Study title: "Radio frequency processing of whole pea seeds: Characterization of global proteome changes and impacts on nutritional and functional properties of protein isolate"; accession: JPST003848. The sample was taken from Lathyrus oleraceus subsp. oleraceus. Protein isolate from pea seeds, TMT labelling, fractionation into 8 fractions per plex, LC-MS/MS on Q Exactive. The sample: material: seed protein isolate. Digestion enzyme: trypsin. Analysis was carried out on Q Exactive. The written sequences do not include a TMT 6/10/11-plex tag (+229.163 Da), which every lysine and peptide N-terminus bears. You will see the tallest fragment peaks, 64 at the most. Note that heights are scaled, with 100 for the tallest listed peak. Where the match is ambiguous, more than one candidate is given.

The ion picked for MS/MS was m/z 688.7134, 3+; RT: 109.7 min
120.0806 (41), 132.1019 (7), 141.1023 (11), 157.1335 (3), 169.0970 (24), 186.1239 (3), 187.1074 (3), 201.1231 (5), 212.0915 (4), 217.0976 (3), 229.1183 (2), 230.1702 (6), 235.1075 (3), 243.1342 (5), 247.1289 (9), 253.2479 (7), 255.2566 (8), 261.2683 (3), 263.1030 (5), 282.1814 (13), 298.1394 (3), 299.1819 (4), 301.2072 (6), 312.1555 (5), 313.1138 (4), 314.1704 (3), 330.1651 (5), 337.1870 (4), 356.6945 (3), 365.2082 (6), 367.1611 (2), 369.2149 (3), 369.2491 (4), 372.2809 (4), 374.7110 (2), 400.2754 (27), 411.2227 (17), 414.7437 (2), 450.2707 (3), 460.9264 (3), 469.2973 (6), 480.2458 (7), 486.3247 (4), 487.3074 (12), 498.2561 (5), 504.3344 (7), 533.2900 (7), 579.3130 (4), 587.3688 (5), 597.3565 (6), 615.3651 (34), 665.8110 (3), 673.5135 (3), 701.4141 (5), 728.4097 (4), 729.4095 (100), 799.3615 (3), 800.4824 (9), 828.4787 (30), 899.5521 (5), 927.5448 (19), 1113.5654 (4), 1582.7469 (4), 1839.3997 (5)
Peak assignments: 132.1019 = y1 +L; 247.1289 = y2 +D; 301.2072 = b1 +A; 400.2754 = b2 +V; 487.3074 = b3 +S; 615.3651 = b4 +Q; 729.4095 = b5 +N; 828.4787 = b6 +V; 927.5448 = b7 +V; 229.1183 = y2-H2O; 469.2973 = b3-H2O; 597.3565 = b4-H2O; 372.2809 = a2; 587.3688 = a4; 701.4141 = a5; 800.4824 = a6; 899.5521 = a7; 141.1023 = int(PA-CO); 169.0970 = int(PA); 187.1074 = int(VS); 235.1075 = int(FD-CO); 243.1342 = int(LE); 263.1030 = int(FD); 282.1814 = int(PAL); 312.1555 = int(LES-H2O); 314.1704 = int(ALE); 330.1651 = int(LES); 411.2227 = int(PALE); 498.2561 = int(PALES); 120.0806 = imm. F; 230.1702 = cleaved tag
Match: AVSQNVVPALESVFFDL (99%)
Mods: only the fixed ones
Calculated monoisotopic mass: 2063.1142 Da
Backbone bonds with an ion: 9 of 16
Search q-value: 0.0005
Precursor neutral mass: 2063.118 Da
Order not fixed by the main ion series: P8-F15